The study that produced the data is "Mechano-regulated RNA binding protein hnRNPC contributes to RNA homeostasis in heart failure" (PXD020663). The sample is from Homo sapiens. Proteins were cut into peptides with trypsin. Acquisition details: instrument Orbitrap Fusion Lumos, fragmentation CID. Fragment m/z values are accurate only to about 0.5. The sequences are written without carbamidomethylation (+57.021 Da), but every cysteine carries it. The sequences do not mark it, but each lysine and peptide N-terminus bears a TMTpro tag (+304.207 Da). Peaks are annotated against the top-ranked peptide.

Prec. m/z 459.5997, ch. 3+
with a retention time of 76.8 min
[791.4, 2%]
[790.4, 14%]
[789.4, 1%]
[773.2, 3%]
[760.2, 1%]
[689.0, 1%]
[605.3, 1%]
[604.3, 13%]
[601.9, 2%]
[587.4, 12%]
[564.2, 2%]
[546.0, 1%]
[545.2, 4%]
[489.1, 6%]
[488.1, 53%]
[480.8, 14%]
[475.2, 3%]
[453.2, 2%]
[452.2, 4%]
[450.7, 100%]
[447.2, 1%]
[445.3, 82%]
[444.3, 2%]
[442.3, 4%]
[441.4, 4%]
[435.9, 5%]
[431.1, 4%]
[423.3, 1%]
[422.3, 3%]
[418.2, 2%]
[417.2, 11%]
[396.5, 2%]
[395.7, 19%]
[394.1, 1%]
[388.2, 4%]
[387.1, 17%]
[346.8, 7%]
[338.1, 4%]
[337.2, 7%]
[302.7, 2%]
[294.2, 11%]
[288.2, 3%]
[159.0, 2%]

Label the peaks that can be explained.
445.3 -> b5^2 | 488.1 -> y4 | 395.7 -> b4^2 | 387.1 -> y6^2 | 480.8 -> b6^2 | 790.4 -> b4 | 604.3 -> b3 | 587.4 -> y5 | 417.2 -> y3 | 294.2 -> y5^2 | 489.1 -> y4+i | 545.2 -> b7^2 | 452.2 -> y7^2 | 773.2 -> y6 | 475.2 -> b2 | 288.2 -> y2 | 159.0 -> imm(W) | 791.4 -> b4+i | 601.9 -> b8^2 | 418.2 -> y3+i | 605.3 -> b3+i

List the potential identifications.
GLEWVAEIR, 99%

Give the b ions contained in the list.
b2, b3, b4, b5, b6, b7 and b8.

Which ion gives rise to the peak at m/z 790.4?
Assignment for m/z 790.4: b4, i.e. the first 4 residues (GLEW), charge 1+.

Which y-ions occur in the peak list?
y2, y3, y4, y5, y6 and y7.